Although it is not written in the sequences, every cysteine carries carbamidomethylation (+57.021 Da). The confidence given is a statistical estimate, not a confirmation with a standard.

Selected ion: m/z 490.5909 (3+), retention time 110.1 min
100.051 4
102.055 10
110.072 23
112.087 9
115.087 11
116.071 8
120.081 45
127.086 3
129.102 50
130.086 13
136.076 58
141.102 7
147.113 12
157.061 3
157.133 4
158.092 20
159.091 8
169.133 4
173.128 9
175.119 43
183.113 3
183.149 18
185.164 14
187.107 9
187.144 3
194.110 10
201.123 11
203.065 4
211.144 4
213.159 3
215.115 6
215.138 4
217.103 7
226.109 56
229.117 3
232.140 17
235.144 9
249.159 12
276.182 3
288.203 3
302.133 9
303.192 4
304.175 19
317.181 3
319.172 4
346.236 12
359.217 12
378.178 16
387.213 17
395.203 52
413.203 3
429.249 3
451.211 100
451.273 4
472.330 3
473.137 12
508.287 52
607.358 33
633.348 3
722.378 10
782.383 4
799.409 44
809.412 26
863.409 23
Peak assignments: 175.119 y1 +R | 232.140 y2 +G | 395.203 y3 +Y | 508.287 y4 +L | 607.358 y5 +V | 722.378 y6 +D | 809.412 y7 +S | 304.175 b2 +RF | 451.211 b3 +M(+15.99) | 226.109 b3^2 | 863.409 b7 | 158.092 y1-NH3 | 215.115 y2-NH3 | 378.178 y3-NH3 | 387.213 b3-CH4SO | 217.103 b3-H2O^2 | 799.409 b7-CH4SO | 276.182 a2 | 173.128 int. LS-CO | 183.113 int. LS-H2O | 183.149 int. PL-CO | 185.164 int. VL-CO | 201.123 int. LS | 203.065 int. SD | 211.144 int. PL | 213.159 int. VL | 302.133 int. SDV | 413.203 int. PLSD | 112.087 imm R-NH3 | 120.081 imm F | 136.076 imm Y
Call: RFM(+15.99)PLSDVLYGR, probability 99%
Formula: C66H104N18O18S | Monoisotopic mass: 1468.7497 Da | Error: +0.8 ppm | Intensity explained: 73% | From protein: ADP-ribosyl cyclase/cyclic ADP-ribose hydrolase 2 (BST1, Q10588) | Location: 125-136 | Organism: Homo sapiens | Residues whose order the peaks leave open: R1-F2, P4-L5

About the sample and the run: Species: Homo sapiens. The sample: strain: HUVEC (primary human umbilical vein endothelial cells); material: endothelial cells; treatment: interleukin 1-beta; extract: cytoplasmic fraction; method: Q Exactive, data-dependent acquisition, label-free. For digestion, trypsin was used. Peptide fragmentation: HCD.